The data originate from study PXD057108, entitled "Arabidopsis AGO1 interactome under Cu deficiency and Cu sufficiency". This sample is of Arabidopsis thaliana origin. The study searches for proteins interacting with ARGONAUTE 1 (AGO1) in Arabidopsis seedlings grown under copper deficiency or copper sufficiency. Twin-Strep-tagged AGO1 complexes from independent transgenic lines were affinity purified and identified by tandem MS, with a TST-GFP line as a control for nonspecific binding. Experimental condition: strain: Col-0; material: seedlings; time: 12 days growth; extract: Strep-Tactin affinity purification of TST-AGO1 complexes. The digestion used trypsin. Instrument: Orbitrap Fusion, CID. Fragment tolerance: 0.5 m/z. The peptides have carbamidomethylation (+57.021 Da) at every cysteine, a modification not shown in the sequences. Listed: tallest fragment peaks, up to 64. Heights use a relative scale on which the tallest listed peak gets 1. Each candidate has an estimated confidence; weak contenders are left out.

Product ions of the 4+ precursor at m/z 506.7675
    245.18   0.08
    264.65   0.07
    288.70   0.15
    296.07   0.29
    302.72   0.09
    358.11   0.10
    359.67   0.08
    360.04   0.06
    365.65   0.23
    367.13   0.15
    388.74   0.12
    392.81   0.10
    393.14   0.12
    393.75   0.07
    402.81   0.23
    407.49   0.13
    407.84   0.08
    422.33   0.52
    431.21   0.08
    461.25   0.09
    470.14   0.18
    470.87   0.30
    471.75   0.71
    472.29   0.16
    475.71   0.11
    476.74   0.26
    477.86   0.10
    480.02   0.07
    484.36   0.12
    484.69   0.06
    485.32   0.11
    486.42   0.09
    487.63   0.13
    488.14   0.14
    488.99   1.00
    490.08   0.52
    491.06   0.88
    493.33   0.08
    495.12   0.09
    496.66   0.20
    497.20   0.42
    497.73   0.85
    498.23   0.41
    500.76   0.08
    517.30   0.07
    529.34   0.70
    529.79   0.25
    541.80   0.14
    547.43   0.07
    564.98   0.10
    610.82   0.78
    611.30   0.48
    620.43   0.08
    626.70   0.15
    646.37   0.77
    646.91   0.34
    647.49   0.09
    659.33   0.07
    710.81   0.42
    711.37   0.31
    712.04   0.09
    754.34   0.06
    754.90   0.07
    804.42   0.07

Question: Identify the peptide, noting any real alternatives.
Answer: FKQISEAYDVLSDPQKR (confident)

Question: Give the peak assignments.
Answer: 264.65 = y4(2+), 302.72 = b5(2+), 402.81 = b7(2+), 407.84 = y10(3+), 422.33 = y7(2+), 431.21 = y3, 471.75 = y8(2+), 484.36 = b8(2+), 517.30 = b4, 529.34 = y9(2+), 541.80 = b9(2+), 610.82 = y10(2+), 646.37 = y11(2+), 710.81 = y12(2+), 754.34 = y13(2+), 804.42 = b7